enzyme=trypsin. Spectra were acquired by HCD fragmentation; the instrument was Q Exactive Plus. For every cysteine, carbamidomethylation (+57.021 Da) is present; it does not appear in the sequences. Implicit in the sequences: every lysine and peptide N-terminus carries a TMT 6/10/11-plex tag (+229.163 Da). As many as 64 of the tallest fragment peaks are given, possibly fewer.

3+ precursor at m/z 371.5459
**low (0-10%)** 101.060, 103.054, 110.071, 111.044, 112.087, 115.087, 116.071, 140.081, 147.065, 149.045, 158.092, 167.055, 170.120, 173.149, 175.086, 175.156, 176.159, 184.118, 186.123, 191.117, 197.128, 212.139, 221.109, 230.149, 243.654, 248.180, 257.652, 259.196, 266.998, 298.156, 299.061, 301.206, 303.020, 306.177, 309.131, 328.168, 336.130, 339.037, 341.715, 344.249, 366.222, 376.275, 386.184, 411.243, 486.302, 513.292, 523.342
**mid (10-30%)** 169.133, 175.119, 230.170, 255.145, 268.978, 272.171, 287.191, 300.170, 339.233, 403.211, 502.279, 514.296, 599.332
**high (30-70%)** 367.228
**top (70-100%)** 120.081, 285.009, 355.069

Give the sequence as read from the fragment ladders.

Precursor at m/z 371.5459 and 3+, hence neutral mass 1111.616 Da.

Starting from water plus a proton (19.018), the y series reads from the C-terminus:
y1 175.119: +156.101 = R
y2 272.171: +97.052 = P
y3 403.211: +131.040 = M
y4 502.279: +99.068 = V
y5 599.332: +97.053 = P
Beyond the last y ion, up to the whole peptide (MH+): 513.29 = a gap that may be F + H, after taking off the terminal +229.16 (this step gives no order)

b ions read from the N-terminal end; the starting point is a proton (1.007):
b1 367.228: +366.221 = H with the terminal +229.16
b2 514.296: +147.068 = F

The peptide in the match is HFPVMPR, at 1111.616 Da by calculation.

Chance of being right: 99%
Ion assignments: 175.119 y1 | 272.171 y2 | 403.211 y3 | 502.279 y4 | 599.332 y5 | 300.170 y5²⁺ | 367.228 b1 | 184.118 b1²⁺ | 514.296 b2 | 257.652 b2²⁺ | 306.177 b3²⁺ | 158.092 y1-NH3 | 255.145 y2-NH3 | 386.184 y3-NH3 | 339.233 a1 | 486.302 a2 | 169.133 int PV-CO | 197.128 int PV | 328.168 int PVM | 110.071 imm H | 112.087 imm R-NH3 | 120.081 imm F | 230.170 cleaved tag